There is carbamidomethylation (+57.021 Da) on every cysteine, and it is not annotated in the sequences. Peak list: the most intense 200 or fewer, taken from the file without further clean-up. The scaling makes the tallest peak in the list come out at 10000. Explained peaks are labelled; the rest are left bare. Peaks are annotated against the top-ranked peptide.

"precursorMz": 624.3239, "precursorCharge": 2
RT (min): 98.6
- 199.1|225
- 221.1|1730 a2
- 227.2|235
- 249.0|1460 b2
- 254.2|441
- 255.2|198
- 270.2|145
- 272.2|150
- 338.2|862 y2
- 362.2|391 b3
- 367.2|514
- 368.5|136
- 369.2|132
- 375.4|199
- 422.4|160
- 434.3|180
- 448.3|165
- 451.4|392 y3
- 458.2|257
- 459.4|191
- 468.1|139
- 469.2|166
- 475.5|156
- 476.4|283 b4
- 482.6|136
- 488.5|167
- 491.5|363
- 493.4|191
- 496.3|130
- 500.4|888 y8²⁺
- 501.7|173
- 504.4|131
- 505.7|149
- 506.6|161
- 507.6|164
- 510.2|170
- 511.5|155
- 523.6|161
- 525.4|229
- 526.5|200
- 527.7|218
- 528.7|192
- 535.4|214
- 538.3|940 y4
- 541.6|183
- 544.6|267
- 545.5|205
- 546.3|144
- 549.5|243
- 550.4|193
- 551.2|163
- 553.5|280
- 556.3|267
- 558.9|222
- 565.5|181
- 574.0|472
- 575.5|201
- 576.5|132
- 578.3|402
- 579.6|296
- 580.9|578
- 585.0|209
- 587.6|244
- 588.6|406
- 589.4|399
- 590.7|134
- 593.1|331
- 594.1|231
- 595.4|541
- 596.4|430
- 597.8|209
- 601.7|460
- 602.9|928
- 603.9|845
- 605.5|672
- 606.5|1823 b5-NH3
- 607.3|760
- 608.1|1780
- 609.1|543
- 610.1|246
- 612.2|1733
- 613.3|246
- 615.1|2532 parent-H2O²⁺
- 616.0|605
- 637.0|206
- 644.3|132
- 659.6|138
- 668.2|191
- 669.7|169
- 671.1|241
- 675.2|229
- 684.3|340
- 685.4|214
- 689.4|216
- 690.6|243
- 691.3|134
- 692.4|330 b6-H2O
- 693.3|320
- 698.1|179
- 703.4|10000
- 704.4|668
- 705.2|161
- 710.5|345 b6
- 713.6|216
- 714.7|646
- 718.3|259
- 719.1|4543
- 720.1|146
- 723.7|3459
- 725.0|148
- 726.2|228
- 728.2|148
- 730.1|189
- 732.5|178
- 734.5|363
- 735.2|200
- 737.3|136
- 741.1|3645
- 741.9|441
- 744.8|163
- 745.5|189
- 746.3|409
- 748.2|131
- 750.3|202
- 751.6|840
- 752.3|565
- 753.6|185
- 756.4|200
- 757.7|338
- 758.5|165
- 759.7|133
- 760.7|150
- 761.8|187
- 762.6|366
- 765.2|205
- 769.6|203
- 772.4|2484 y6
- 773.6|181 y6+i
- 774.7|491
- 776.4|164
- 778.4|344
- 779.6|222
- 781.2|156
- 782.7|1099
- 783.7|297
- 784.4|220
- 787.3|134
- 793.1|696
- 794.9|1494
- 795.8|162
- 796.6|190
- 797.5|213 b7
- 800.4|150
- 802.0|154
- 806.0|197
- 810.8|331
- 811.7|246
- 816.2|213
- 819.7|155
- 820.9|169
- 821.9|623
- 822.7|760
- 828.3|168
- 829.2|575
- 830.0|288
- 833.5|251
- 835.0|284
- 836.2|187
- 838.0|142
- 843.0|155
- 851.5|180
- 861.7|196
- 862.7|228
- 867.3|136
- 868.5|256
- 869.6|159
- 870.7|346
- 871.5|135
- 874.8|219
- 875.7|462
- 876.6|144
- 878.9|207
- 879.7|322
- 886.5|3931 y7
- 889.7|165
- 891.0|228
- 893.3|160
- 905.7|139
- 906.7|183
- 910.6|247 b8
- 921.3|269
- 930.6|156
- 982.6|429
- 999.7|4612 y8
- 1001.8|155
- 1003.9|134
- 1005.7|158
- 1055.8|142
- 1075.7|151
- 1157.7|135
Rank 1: TFLNFSSIYR, 99%
Formula: C59H86N14O16 | Theoretical neutral mass: 1246.6346 Da | Bond coverage: 6 of 9 | Protein match: Uncharacterized protein (NWMN_1761, A0A0H3KDM1) | Protein's organism: Staphylococcus aureus | Order not shown by the fragments: T1-F2, F5-S6, Y9-R10

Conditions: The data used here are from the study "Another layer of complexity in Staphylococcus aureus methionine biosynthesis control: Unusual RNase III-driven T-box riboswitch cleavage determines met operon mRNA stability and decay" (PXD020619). Sample: Staphylococcus aureus subsp. aureus str. Newman. Recorded for this sample: strain: Newman; material: cells; medium: chemically defined medium without methionine; treatment: methionine addition after methionine deprivation; dose: 10 mM methionine; time: 240 min after methionine addition; method: Orbitrap Elite, label-free. The protease here was trypsin. How were the ions fragmented? By CID. Expect fragment mass errors of up to 0.5 m/z.